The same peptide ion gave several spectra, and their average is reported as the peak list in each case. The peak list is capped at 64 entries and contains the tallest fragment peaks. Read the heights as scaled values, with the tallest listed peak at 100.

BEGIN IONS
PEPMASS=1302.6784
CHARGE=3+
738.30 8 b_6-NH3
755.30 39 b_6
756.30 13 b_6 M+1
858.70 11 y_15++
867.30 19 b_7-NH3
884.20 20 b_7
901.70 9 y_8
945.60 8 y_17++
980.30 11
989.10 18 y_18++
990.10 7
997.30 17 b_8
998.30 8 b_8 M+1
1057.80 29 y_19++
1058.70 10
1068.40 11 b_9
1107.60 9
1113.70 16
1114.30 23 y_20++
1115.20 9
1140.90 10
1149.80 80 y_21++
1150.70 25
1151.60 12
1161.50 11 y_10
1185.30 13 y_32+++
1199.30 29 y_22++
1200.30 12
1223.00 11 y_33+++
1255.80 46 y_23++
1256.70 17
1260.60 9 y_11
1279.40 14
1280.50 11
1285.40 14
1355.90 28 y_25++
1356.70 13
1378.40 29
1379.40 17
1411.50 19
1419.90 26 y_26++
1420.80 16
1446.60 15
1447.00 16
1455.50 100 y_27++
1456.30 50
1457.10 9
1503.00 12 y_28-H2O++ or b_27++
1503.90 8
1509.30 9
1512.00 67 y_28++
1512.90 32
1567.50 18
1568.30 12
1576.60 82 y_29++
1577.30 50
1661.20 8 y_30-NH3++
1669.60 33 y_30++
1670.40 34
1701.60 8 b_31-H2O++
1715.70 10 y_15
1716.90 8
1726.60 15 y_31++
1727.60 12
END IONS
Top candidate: Q(-17.03)ELTNWEIAQTVLVALHSSSPTQEVMEEATLIVKK
Estimated confidence: firm
Modifications: cyclisation to pyroglutamate on Q1
Bonds covered: 20 of 34
Source protein: Vitellogenin-1 (VTG1, P87498)
Location: 389-423

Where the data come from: Sample species: Gallus gallus. Fragmentation mode: CID. Fragment masses are of low resolution, good to about 0.5 m/z.